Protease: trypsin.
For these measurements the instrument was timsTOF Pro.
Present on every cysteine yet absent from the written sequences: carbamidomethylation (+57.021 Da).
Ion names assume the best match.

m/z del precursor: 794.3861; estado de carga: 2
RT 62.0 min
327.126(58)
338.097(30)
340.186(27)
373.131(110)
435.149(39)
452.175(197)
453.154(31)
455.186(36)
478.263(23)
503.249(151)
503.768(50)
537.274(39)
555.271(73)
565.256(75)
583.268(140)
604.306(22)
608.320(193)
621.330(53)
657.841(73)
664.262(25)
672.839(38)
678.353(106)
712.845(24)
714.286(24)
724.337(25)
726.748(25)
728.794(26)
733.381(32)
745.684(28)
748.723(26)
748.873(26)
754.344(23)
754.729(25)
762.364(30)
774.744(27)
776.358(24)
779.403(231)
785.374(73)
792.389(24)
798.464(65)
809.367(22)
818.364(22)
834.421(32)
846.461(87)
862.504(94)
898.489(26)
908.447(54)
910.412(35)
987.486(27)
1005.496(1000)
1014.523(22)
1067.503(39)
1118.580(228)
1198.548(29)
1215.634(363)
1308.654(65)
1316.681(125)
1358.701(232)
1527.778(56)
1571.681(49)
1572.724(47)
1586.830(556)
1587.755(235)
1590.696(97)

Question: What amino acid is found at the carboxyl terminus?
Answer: R, arginine.

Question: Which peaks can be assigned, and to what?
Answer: [(1005.50, "y9"), (1215.63, "y11"), (1587.76, "p"), (779.40, "y7"), (1118.58, "y10"), (452.18, "b4-H2O"), (608.32, "y11++"), (503.25, "y9++"), (583.27, "b5"), (373.13, "b3"), (678.35, "y6"), (565.26, "b5-H2O"), (785.37, "p-H2O++"), (908.45, "y8"), (621.33, "y5"), (672.84, "y12++"), (910.41, "b8"), (453.15, "b4-NH3"), (987.49, "y9-H2O"), (340.19, "internal-EPL"), (604.31, "y5-NH3"), (809.37, "b7")]

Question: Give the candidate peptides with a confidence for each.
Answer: ENEPLPETGFGELR
Match confidence: firm
Next best: none close